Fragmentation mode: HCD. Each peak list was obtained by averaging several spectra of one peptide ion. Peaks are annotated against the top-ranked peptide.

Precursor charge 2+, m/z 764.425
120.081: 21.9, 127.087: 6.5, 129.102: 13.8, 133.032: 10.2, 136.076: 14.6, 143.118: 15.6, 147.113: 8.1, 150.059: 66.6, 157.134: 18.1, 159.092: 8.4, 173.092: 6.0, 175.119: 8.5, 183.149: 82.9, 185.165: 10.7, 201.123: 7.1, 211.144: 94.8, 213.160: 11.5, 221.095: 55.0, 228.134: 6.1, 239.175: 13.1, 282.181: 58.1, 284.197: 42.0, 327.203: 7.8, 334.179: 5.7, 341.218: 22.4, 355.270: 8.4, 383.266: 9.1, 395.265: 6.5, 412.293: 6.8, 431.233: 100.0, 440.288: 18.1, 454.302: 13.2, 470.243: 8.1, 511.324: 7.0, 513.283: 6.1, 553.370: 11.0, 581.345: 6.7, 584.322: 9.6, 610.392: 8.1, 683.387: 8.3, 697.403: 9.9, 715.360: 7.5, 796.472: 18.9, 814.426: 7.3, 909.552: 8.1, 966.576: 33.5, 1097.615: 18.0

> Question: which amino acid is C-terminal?
Methionine (M).

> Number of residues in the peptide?
15 amino acid residues.

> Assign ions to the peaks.
143.118 -> a(2) | 150.059 -> y(1) | 159.092 -> imm. W | 183.149 -> PL-CO internal | 185.165 -> IV-CO internal | 211.144 -> PL internal | 213.160 -> IV internal | 221.095 -> y(2) | 228.134 -> GLG internal | 282.181 -> PLA internal | 284.197 -> b(3) | 327.203 -> VGLG internal | 334.179 -> y(3) | 341.218 -> AIVG internal | 355.270 -> a(4) | 383.266 -> b(4) | 412.293 -> a(5) | 431.233 -> y(4) | 440.288 -> b(5) | 553.370 -> b(6) | 610.392 -> b(7) | 796.472 -> b(8) | 909.552 -> b(9) | 966.576 -> b(10) | 1097.615 -> b(11)

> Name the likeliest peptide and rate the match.
1) VAIVGLGWLGMPLAM, 0.99

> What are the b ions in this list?
b3, b4, b5, b6, b7, b8, b9, b10 and b11.

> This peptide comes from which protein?
Protein YeeZ (yeeZ, P0AD12), residues 4 to 18.

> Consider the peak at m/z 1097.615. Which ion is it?
m/z 1097.615 is identified as b(11), representing the first 11 residues (VAIVGLGWLGM), charge 1+.